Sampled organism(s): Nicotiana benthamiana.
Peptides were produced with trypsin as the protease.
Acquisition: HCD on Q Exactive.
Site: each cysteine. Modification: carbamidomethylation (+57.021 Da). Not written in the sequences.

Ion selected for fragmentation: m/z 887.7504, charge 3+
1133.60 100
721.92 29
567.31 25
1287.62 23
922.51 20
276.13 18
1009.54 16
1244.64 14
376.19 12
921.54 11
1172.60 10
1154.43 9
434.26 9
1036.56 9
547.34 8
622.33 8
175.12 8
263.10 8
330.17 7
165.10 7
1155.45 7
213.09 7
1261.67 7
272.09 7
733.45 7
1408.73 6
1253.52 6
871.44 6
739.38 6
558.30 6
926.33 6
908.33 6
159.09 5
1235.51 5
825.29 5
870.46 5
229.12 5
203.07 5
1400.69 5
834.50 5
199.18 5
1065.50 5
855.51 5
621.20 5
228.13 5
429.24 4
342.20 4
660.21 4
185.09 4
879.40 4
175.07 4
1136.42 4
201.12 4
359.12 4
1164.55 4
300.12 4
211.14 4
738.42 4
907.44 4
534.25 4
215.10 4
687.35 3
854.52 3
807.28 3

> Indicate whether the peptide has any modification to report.
None to report.

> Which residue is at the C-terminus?
Lysine, i.e. K.

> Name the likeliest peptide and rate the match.
DSSSDEGFTLDVFQPDSTSVLSSIK (prob. 0.99)

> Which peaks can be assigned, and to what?
434.26 y4, 547.34 y5, 733.45 y7, 834.50 y8, 921.54 y9, 1036.56 y10, 1133.60 y11, 567.31 y11++, 1261.67 y12, 1408.73 y13, 203.07 b2, 621.20 b6, 825.29 b8, 926.33 b9, 1154.43 b11, 1253.52 b12, 558.30 y11-H2O++, 1244.64 y12-NH3, 622.33 y12-H2O++, 272.09 b3-H2O, 359.12 b4-H2O, 660.21 b7-H2O, 807.28 b8-H2O, 908.33 b9-H2O, 1136.42 b11-H2O, 1235.51 b12-H2O, 175.07 a2, 185.09 internal-PD-CO, 201.12 internal-LS, 213.09 internal-PD, 215.10 internal-DV, 229.12 internal-LD, 276.13 internal-FQ, 300.12 internal-PDS, 330.17 internal-TLD